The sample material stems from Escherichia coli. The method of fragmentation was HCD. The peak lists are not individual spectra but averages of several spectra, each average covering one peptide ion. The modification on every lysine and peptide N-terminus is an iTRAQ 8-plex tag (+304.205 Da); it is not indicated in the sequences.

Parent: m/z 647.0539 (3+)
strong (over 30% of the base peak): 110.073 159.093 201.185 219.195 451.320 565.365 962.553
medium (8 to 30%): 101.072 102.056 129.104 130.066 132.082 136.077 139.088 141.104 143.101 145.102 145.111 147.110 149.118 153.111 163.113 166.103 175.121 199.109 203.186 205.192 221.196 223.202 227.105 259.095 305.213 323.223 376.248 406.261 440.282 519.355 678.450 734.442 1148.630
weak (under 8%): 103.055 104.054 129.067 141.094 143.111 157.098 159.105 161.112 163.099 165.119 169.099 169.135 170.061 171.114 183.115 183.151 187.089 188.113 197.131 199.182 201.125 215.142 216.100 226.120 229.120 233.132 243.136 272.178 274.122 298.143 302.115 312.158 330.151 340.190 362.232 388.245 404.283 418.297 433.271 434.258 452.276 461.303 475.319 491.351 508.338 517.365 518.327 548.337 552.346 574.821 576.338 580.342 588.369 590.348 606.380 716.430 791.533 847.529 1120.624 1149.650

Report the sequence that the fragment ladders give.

The precursor has m/z 647.0539 and charge 3+, which gives a neutral mass of 1938.140 Da.

y ions in order from the C-terminus, measured from water plus a proton (19.018):
y1 451.320: +432.302 = K(+304.21)
y2 565.365: +114.045 = N
y3 678.450: +113.085 = L/I
y4 791.533: +113.083 = L/I
Interval from the last y ion to the full peptide (MH+): 1147.61 = an open gap

b ladder (N-terminus first), start = proton (1.007):
b1 406.261: +405.254 = T with the terminal +304.21
b2 519.355: +113.094 = L/I
b3 606.380: +87.025 = S
b4 734.442: +128.062 = Q
b5 847.529: +113.087 = L/I
b6 962.553: +115.024 = D
b7 1148.630: +186.077 = W

The spectrum matches TLSQLDWLINK, whose calculated mass is 1938.140 Da. The steps do not tell L from I, so the letters chosen there are not shown by the ladders.

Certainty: firm
Assignments: imm. Q 101.07, imm. W 159.09, tag ion 305.21, b1 406.26, y1 451.32, a2 491.35, b2 519.36, y2-17 548.34, y2 565.37, b3-18 588.37, b3 606.38, y3 678.45, b4-18 716.43, b4 734.44, y4 791.53, b5 847.53, b6 962.55, a7 1120.62, b7 1148.63, b7 iso1 1149.65